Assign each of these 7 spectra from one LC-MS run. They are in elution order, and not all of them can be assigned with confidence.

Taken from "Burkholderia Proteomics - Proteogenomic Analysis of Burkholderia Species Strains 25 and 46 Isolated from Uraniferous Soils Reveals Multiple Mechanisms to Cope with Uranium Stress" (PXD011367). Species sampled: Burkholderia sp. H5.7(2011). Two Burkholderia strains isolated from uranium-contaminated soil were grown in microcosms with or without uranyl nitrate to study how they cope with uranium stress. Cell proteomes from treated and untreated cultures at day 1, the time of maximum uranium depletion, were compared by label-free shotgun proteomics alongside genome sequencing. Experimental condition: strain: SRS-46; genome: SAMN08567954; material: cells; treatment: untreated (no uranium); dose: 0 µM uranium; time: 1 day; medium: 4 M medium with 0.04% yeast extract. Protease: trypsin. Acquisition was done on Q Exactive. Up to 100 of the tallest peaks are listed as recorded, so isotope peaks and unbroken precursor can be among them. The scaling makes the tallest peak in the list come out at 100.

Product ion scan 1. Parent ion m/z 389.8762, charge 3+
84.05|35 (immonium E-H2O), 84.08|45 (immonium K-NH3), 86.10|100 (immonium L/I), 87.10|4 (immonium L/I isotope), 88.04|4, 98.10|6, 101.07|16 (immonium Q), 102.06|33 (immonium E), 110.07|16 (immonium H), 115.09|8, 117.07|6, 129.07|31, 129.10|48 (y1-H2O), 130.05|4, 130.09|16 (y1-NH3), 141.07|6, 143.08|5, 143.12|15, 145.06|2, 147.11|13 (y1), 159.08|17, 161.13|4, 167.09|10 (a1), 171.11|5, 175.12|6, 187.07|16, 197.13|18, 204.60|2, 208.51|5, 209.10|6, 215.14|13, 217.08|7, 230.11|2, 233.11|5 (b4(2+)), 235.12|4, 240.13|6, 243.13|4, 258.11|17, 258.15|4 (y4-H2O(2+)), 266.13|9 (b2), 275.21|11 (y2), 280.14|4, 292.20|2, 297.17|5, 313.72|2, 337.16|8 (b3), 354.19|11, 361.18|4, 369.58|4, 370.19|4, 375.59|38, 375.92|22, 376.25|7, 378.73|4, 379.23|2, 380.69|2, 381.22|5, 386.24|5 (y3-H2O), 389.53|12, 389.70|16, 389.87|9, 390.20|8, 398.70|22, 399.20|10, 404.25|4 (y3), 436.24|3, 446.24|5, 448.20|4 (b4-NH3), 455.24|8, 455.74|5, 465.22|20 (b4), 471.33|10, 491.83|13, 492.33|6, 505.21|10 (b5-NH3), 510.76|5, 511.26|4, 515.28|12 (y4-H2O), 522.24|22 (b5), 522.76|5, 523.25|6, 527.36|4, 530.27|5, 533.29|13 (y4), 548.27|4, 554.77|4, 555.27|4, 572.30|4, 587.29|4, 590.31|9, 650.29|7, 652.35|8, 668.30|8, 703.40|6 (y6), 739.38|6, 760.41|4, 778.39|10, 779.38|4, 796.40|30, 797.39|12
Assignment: H[+57.0215]AAQGLEEKK
Reliability: 45%
Other contenders: [+57.0215]-HAAQGLEEKK (prob. 25%)
The doubt is over which residue is modified.

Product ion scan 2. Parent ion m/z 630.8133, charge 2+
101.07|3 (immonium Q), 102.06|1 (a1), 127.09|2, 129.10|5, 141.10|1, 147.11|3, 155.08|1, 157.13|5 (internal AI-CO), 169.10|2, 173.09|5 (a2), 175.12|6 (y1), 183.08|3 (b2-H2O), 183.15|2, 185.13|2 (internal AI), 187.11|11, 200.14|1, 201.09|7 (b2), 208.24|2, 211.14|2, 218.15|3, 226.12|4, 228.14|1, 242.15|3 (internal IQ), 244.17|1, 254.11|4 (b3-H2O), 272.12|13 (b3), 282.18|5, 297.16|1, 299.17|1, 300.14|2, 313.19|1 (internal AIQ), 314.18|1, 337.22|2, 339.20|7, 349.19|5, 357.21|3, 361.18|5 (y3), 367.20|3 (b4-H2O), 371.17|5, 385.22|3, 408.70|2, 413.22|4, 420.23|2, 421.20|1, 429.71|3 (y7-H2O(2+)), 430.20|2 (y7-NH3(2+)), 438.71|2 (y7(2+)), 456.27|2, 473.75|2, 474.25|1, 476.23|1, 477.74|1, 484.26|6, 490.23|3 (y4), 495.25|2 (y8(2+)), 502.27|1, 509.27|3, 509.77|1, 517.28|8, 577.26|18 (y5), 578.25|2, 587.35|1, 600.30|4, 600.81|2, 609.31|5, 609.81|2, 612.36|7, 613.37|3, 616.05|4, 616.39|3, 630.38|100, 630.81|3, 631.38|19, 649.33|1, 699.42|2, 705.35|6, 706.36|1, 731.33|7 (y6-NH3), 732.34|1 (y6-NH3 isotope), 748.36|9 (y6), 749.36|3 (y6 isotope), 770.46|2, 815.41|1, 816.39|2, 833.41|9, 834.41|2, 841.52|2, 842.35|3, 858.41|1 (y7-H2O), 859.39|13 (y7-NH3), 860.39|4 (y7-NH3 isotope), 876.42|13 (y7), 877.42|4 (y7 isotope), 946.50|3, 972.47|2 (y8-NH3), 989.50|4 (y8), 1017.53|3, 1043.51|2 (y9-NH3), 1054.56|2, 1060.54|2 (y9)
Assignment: EAAIQK[+43.0058]SEGER
Reliability: 90%
Other contenders: n/a
Modified residues: carbamylation on K6
Error: +1.2 ppm

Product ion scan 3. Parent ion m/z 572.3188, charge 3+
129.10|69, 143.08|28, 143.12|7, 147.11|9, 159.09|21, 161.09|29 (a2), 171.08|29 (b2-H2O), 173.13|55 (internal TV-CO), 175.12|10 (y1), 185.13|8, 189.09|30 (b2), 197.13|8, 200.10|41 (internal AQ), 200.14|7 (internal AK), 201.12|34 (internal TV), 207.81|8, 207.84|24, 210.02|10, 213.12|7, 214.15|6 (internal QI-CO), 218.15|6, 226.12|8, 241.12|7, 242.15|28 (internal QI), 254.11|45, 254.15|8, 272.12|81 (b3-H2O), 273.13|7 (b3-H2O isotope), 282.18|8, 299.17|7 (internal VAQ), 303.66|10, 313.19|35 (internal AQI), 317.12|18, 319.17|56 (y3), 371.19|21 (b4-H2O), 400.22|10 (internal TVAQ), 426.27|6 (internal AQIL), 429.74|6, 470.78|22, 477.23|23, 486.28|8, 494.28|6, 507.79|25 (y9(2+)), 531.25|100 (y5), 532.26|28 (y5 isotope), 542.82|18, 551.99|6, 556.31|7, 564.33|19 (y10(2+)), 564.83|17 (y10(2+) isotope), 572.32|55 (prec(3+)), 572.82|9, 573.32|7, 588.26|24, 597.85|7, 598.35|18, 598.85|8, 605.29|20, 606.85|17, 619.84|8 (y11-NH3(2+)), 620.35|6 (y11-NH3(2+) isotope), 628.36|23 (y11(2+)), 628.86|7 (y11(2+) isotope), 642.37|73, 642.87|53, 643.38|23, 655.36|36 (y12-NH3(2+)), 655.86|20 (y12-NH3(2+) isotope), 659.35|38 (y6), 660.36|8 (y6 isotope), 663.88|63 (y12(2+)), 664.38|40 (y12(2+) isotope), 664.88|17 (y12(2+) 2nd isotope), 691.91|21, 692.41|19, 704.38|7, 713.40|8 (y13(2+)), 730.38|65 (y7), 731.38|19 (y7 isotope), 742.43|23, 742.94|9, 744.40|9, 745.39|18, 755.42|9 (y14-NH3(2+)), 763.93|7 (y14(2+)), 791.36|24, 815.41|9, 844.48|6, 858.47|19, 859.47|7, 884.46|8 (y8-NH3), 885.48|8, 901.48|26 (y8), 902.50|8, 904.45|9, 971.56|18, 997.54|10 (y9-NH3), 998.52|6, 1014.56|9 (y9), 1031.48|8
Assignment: STTVAQILK[+43.0058]AKPDSGR
Reliability: 90%
Other contenders: n/a
Modified residues: carbamylation on K9
Error: -1.6 ppm

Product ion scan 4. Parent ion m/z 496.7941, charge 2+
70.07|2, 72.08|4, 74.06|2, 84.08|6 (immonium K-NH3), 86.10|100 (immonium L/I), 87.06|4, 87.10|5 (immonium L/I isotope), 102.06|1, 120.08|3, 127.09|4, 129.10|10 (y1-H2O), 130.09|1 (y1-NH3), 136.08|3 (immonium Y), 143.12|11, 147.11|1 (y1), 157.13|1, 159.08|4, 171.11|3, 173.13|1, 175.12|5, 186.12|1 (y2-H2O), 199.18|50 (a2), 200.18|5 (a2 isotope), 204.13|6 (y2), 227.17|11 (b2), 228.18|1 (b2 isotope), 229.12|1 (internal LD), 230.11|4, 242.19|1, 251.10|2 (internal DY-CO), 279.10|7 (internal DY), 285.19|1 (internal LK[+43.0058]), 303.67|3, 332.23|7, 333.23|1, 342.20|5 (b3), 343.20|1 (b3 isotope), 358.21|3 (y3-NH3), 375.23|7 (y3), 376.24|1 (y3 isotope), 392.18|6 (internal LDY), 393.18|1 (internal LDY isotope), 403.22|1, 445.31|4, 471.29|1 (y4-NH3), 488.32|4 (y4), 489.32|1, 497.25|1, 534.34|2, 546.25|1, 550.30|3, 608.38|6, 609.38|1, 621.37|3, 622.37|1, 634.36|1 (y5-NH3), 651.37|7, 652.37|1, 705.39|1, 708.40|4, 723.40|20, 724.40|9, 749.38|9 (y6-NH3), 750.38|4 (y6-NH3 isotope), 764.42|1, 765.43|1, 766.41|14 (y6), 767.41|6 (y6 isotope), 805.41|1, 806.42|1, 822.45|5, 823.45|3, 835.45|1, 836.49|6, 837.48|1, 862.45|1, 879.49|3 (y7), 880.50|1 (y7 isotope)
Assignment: LLDYLK[+43.0058]GK
Reliability: 90%
Other contenders: n/a
Modified residues: carbamylation on K6
Error: +3.4 ppm

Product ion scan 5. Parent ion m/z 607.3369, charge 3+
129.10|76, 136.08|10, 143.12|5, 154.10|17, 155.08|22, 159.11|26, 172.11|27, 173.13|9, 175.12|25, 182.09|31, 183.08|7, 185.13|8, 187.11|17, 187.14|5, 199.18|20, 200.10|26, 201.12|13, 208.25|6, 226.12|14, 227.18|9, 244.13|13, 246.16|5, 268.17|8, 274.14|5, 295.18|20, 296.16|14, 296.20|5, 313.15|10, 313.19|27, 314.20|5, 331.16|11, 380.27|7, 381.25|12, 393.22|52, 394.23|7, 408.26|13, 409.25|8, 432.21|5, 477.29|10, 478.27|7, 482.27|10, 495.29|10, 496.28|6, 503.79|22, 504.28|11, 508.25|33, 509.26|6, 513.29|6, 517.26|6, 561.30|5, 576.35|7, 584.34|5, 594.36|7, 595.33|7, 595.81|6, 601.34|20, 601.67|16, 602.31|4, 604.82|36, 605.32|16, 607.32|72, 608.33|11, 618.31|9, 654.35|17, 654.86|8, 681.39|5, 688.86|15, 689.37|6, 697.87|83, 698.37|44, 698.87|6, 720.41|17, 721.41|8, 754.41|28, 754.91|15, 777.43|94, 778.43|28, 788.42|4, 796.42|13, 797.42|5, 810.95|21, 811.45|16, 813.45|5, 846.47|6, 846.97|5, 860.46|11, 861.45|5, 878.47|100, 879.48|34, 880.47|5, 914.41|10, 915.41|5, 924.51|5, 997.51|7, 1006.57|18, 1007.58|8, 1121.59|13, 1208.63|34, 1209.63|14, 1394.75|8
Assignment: no confident match

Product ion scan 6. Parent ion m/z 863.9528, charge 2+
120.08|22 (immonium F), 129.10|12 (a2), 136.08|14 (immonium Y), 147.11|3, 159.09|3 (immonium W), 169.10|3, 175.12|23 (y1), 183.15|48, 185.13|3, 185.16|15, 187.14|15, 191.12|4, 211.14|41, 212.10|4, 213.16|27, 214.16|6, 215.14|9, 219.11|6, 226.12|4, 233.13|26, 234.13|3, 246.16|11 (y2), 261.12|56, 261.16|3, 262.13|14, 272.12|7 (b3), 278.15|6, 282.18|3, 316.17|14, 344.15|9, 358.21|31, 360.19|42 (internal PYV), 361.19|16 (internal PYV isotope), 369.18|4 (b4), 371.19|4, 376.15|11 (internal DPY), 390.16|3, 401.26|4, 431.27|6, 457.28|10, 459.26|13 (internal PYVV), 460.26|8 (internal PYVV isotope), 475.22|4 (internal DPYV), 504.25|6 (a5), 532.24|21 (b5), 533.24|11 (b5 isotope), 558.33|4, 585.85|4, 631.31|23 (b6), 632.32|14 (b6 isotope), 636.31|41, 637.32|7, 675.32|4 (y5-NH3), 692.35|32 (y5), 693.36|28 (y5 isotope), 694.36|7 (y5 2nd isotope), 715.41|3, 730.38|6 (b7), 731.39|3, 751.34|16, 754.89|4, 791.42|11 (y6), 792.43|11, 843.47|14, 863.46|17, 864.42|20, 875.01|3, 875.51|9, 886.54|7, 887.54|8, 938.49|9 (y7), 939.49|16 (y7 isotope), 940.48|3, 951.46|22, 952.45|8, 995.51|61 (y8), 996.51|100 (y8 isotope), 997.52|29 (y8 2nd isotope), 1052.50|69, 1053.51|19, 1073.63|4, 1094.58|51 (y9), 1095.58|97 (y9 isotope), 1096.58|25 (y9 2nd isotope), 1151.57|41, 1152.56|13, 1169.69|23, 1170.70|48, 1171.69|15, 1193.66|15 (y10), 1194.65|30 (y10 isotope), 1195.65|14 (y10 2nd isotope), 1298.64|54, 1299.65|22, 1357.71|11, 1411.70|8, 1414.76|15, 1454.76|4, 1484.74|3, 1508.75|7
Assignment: VGDPYVVGFVPWYAR as its M+2 isotope
Reliability: 99%
Other contenders: n/a
Modified residues: none

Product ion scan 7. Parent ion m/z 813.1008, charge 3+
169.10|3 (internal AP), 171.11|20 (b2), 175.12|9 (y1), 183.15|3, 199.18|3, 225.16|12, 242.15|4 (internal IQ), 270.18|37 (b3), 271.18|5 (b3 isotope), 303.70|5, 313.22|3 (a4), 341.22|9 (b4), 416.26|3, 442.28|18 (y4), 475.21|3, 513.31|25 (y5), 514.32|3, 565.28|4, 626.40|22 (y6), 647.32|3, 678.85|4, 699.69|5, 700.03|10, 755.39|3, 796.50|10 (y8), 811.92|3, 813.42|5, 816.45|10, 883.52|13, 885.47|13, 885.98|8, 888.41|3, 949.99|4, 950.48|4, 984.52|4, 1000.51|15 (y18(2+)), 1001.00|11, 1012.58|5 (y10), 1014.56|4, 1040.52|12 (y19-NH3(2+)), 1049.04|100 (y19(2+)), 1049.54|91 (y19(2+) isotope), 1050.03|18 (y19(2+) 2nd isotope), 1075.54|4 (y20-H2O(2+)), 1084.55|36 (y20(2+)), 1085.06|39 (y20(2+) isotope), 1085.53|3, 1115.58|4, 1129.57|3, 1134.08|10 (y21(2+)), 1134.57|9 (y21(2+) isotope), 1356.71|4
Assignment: GLVAPVEFIQFAEESGLIAPLGR, carrying an aluminium ion in place of three protons (+23.958 Da) at an undetermined site
Reliability: 90%
Other contenders: n/a